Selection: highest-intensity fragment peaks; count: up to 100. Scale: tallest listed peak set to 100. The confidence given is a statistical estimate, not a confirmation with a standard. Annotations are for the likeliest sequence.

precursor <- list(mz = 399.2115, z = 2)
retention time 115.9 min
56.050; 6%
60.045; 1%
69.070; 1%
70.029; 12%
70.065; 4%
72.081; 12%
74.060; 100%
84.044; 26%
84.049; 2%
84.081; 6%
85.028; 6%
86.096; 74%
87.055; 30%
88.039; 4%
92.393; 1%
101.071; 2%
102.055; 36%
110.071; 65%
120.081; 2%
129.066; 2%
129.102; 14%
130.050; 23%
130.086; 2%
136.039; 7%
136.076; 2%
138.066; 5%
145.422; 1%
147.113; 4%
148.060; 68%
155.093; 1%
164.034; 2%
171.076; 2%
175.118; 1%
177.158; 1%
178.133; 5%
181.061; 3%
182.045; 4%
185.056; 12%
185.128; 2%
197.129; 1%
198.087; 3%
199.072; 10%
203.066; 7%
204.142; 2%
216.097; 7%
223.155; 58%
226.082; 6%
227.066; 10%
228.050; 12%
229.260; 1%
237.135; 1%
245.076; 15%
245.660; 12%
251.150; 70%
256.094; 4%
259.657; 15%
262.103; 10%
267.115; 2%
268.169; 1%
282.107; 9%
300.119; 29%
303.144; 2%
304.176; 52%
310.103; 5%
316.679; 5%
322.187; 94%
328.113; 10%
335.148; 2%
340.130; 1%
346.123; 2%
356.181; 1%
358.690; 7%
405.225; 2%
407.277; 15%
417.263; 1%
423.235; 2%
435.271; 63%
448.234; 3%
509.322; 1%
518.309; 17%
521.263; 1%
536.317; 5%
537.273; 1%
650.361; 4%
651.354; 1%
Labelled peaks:
* 148.060 = y1 +E
* 262.103 = y2 +N
* 251.150 = b2 +HI
* 322.187 = b3 +A
* 435.271 = b4 +L
* 536.317 = b5 +T
* 650.361 = b6 +N
* 130.050 = y1-H2O
* 245.076 = y2-NH3
* 346.123 = y3-NH3
* 304.176 = b3-H2O
* 417.263 = b4-H2O
* 518.309 = b5-H2O
* 259.657 = b5-H2O++
* 316.679 = b6-H2O++
* 223.155 = a2
* 407.277 = a4
* 185.128 = IA internal
* 198.087 = TN-H2O internal
* 216.097 = TN internal
* 74.060 = imm(T)
* 84.044 = imm(E-H2O)
* 86.096 = imm(L/I)
* 87.055 = imm(N)
* 102.055 = imm(E)
* 110.071 = imm(H)
Candidate: HIALTNE
Assignment confidence: fairly high
Also possible: nothing close
Theoretical neutral mass: 796.4079 Da
Explained intensity: 76%
Source protein: Uncharacterized protein (F7218_03180, A0A7K1NZN5)
Taxon: Helicobacter pylori

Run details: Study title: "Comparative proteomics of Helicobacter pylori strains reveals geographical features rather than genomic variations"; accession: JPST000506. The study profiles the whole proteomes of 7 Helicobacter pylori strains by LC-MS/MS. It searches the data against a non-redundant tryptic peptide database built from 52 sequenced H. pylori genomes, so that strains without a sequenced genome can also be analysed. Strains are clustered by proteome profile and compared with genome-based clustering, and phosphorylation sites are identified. Sample conditions: organism: Helicobacter pylori. Protease for the digest: trypsin.